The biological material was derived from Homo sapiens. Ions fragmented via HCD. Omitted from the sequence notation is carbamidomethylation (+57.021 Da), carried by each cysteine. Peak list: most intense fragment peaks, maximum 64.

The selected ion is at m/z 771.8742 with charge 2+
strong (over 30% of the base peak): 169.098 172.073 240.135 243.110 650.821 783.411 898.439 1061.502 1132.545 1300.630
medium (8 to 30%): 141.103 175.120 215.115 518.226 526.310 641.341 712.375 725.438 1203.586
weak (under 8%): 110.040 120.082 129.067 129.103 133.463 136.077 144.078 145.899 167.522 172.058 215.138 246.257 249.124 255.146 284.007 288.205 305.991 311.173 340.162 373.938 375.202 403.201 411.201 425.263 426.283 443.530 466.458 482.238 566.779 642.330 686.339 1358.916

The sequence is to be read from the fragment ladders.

The neutral mass of the precursor (m/z 771.8742, 2+) is 1541.734 Da.

y series read C-terminus first; origin at water plus a proton (19.018):
y1 175.120: +156.102 = R
y2 288.205: +113.085 = L/I
y3 425.263: +137.058 = H
y4 526.310: +101.047 = T
y5 641.341: +115.031 = D
y6 712.375: +71.034 = A
y7 783.411: +71.036 = A
y8 898.439: +115.028 = D
y9 1061.502: +163.063 = Y
y10 1132.545: +71.043 = A
y11 1203.586: +71.041 = A
y12 1300.630: +97.044 = P
Between the last y ion and the whole peptide (MH+): 242.11 = a gap that fits E + L/I, or N + Q (order open)

b series read N-terminus first; origin at a proton (1.007):
b2 172.073: +171.066 = a gap that fits G + N (order open)
b3 243.110: +71.037 = A
b4 340.162: +97.052 = P
b5 411.201: +71.039 = A
b6 482.238: +71.037 = A

Together the steps give (171.066 Da)APAAYDAADTHLR, with each open stretch written as its mass. Mass does not tell L from I, so L stands for either.

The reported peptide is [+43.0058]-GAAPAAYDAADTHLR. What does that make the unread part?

[+43.0058]-GA weighs 171.064, for the gap of 171.066.
Total: 1541.722 Da calculated, 1541.734 Da from the precursor.

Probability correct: 99%
Ions assigned:
mz,ion
136.077,immonium Y
141.103,int. AP-CO
144.078,a2
169.098,int. AP
172.073,b2
175.120,y1
215.115,a3
240.135,int. AAP
243.110,b3
288.205,y2
311.173,int. AAPA
340.162,b4
403.201,int. PAAY
411.201,b5
425.263,y3
482.238,b6
518.226,int. PAAYD
526.310,y4
566.779,y10++
641.341,y5
650.821,y12++
686.339,y13++
712.375,y6
783.411,y7
898.439,y8
1061.502,y9
1132.545,y10
1203.586,y11
1300.630,y12